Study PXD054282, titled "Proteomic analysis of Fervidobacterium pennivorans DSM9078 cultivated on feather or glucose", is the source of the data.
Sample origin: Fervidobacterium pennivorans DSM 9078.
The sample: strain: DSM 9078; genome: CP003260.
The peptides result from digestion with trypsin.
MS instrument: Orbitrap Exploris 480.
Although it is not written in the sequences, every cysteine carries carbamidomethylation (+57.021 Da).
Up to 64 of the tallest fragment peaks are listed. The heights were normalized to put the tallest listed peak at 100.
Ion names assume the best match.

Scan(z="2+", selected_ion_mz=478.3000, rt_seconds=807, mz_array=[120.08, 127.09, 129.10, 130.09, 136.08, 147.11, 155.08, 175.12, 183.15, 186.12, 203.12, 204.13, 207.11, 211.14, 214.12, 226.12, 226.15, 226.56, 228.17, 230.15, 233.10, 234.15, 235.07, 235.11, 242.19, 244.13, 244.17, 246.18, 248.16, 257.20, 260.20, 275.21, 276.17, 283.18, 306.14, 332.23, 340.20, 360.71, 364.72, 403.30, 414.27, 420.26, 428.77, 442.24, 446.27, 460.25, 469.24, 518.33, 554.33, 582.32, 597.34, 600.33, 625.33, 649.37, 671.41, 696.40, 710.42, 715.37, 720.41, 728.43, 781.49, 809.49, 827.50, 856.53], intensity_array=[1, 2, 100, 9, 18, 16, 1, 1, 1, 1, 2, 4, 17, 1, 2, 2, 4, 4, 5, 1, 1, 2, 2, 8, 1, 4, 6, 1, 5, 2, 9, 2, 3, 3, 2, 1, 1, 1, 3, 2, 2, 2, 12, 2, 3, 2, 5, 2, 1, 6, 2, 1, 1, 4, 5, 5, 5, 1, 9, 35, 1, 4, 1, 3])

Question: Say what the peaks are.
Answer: y1 at 147.11 | y2 at 260.20 | y4 at 446.27 | y6 at 671.41 | y7 at 728.43 | y7^2 at 364.72 | y8 at 856.53 | y8^2 at 428.77 | b2 at 228.17 | b7 at 696.40 | b8 at 809.49 | y1-H2O at 129.10 | y1-NH3 at 130.09 | y2-H2O at 242.19 | y7-H2O at 710.42 | y8-NH3^2 at 420.26 | b2-NH3 at 211.14 | a3 at 257.20 | a8 at 781.49 | int(KGP) at 283.18 | int(GPKG) at 340.20

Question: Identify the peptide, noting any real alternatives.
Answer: VKGPKGELK
Confidence: 99%

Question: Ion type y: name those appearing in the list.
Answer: y1, y2, y4, y6, y7 and y8.

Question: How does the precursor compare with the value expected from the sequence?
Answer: Calculated m/z: 478.3004; error: -0.8 ppm.

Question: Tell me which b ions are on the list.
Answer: b2, b7 and b8.

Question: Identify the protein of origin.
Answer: Large ribosomal subunit protein uL6 (rplF, H9UD82), residues 26 to 34.